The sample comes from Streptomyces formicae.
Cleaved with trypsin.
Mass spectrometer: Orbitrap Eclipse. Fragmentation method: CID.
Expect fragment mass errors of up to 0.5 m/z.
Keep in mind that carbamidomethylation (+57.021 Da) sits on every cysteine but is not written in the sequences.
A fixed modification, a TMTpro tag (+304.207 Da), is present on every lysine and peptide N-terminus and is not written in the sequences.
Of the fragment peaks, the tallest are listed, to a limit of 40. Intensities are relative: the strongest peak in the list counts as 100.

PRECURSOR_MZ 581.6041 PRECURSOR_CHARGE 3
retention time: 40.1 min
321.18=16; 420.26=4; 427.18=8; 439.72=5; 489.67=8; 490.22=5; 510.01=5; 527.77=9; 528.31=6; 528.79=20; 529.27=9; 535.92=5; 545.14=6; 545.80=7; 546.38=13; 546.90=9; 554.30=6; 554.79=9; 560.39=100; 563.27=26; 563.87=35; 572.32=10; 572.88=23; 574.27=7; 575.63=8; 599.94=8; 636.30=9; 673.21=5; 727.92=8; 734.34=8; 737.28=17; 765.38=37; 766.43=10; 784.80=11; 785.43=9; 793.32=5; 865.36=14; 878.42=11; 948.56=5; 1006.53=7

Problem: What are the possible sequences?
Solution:
#1 DSEEIQYM(+15.99)HDR (confident, 99%)

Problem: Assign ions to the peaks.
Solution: 427.18 = y3; 574.27 = y4; 737.28 = y5; 865.36 = y6; 489.67 = y7 2+; 554.30 = y8 2+; 420.26 = b1; 636.30 = b3; 765.38 = b4; 878.42 = b5; 439.72 = b5 2+; 1006.53 = b6; 784.80 = b10 2+; 575.63 = prec-H2O 3+; 766.43 = b4 isotope

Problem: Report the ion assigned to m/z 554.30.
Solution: m/z 554.30 corresponds to y8 2+, i.e. the last 8 residues (EIQYMHDR), charge 2+.

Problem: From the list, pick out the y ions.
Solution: y3, y4, y5, y6, y7 and y8.

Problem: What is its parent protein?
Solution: Pyruvate dehydrogenase E1 component (aceE, A0ABY3WYQ4), residues 461 to 471 (not unique: other genes encoding it, 1).

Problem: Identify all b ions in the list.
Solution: b1, b3, b4, b5, b6 and b10.